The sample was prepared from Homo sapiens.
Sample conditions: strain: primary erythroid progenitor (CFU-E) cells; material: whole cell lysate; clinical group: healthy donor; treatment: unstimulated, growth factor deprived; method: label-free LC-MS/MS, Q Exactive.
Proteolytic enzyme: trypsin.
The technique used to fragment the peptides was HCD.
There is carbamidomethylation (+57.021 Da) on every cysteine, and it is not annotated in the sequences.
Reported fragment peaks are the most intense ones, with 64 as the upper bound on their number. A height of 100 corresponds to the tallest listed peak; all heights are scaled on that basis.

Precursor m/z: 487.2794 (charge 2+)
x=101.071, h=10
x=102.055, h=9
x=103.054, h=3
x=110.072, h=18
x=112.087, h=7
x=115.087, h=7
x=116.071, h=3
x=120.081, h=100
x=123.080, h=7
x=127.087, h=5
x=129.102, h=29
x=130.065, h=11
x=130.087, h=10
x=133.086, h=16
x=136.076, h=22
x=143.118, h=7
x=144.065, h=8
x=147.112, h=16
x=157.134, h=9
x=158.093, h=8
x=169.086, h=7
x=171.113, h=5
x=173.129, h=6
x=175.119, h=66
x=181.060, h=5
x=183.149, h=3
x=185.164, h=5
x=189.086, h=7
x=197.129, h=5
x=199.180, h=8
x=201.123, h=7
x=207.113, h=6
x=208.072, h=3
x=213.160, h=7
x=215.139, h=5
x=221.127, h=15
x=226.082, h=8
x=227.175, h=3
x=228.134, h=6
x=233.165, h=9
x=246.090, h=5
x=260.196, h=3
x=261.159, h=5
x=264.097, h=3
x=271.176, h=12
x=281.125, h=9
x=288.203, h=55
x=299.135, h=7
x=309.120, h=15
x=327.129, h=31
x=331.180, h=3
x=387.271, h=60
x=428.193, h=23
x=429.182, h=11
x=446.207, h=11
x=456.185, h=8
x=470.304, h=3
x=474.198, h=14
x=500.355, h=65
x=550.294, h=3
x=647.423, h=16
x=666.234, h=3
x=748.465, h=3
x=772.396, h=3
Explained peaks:
- y1, 175.119
- y2, 288.203
- y3, 387.271
- y4, 500.355
- y5, 647.423
- y6, 748.465
- b2, 226.082
- b3, 327.129
- b4, 474.198
- y1-NH3, 158.093
- y2-NH3, 271.176
- b2-H2O, 208.072
- b3-H2O, 309.120
- b4-H2O, 456.185
- a3, 299.135
- LV-CO internal, 185.164
- LV internal, 213.160
- FL-CO internal, 233.165
- FL internal, 261.159
- immonium Q, 101.071
- immonium R-NH3, 112.087
- immonium F, 120.081
Possible sequences:
1. (-17.03)-QNTFLVLR - very strong
Mods: cyclisation to pyroglutamate on the N-terminus
Formula: C45H72N12O12
Theoretical neutral mass: 972.5393 Da
Order taken from the database: Q1-N2